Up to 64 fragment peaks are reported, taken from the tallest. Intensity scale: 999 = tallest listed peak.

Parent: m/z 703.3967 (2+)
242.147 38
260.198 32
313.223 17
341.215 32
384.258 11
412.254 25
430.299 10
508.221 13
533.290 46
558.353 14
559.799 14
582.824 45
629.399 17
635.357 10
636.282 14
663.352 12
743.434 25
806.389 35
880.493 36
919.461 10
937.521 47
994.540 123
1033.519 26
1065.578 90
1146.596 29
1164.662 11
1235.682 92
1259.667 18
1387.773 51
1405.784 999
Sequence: GLAVAGGHNAQGILK (0.99)
Modified residues: none; Formula: C61H104N20O18; Theoretical neutral mass: 1404.7837 Da; Mass error: -3.5 ppm; Intensity explained: 93%; Source protein: Major facilitator superfamily MFS_1 (Amuc_1424, B2UKX3); Location: 128-142; Neutral mass: 1404.779 Da; Order not shown by the fragments: G1-L2
Annotated peaks:
242.147 38 b3
260.198 32 y2
313.223 17 a4
341.215 32 b4
384.258 11 a5
412.254 25 b5
430.299 10 y4
508.221 13 n/a
533.290 46 y11^2+
558.353 14 y5
559.799 14 n/a
582.824 45 y12^2+
629.399 17 y6
635.357 10 a8
636.282 14 n/a
663.352 12 b8
743.434 25 y7
806.389 35 n/a
880.493 36 y8
919.461 10 n/a
937.521 47 y9
994.540 123 y10
1033.519 26 b12
1065.578 90 y11
1146.596 29 b13
1164.662 11 y12
1235.682 92 y13
1259.667 18 b14
1387.773 51 n/a
1405.784 999 p

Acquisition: Taxon: Akkermansia muciniphila ATCC BAA-835. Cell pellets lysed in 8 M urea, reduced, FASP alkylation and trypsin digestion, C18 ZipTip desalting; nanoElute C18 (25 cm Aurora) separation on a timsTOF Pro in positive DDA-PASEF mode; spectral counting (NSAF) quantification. Recorded for this sample: strain: ATCC BAA-835; treatment: monoculture; medium: BHI base medium; material: cell pellet; time: 24 h. Digestion enzyme: trypsin. These spectra were measured on timsTOF Pro.